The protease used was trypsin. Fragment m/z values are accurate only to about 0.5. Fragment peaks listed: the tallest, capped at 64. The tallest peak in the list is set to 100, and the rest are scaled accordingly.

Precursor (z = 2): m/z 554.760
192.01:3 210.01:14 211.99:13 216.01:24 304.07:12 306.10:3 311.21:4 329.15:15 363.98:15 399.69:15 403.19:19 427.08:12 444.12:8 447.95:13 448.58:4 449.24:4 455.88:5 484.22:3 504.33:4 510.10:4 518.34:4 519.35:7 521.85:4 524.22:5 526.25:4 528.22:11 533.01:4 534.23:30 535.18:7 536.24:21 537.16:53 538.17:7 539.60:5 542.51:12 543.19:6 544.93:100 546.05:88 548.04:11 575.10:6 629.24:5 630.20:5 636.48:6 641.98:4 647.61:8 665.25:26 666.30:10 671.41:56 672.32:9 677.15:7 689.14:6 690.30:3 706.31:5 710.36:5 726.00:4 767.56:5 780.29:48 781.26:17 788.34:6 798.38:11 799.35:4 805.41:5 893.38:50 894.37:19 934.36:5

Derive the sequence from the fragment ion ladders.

A neutral mass of 1107.505 Da follows from the precursor at m/z 554.760 with charge 2+.

y series, C-terminal residue first, counted from water plus a proton (19.018):
y2 304.07: +285.05 = possibly E + R, or V + W (order not shown)
y3 403.19: +99.12 = V
y4 534.23: +131.04 = M
y5 665.25: +131.02 = M
y6 780.29: +115.04 = D
y7 893.38: +113.09 = L/I
Subtract the last y ion from the whole peptide (MH+): 215.13 = possibly K/Q + S, or N + T (order not shown)

Stepping through the b ions from the N-terminus, beginning from a proton (1.007):
b2 216.01: +215.00 = possibly K/Q + S, or N + T (order not shown)
b3 329.15: +113.14 = L/I
b4 444.12: +114.97 = D
b6 706.31: +262.19 = possibly D + F, or D + M(+15.99), or M + M, or V + Y (order not shown)
b7 805.41: +99.10 = V
b8 934.36: +128.95 = E
Beyond the last b ion, up to the whole peptide (MH+, less water): 156.14 = R

Result: <215.00>LDMMVER, incomplete where a mass is shown. I and L are not distinguished.

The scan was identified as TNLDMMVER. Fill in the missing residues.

The gap of 215.00 is TN, calculated 215.091.
The peptide's calculated mass is 1107.505 Da.

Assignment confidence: secure
Fragment ions:
| m/z | ion |
|---|---|
| 216.01 | b(2) |
| 304.07 | y(2) |
| 311.21 | b(3)-H2O |
| 329.15 | b(3) |
| 403.19 | y(3) |
| 427.08 | b(4)-NH3 |
| 444.12 | b(4) |
| 504.33 | y(8)++ |
| 534.23 | y(4) |
| 535.18 | y(4) isotope |
| 665.25 | y(5) |
| 666.30 | y(5) isotope |
| 689.14 | b(6)-NH3 |
| 706.31 | b(6) |
| 780.29 | y(6) |
| 781.26 | y(6) isotope |
| 788.34 | b(7)-NH3 |
| 805.41 | b(7) |
| 893.38 | y(7) |
| 894.37 | y(7) isotope |
| 934.36 | b(8) |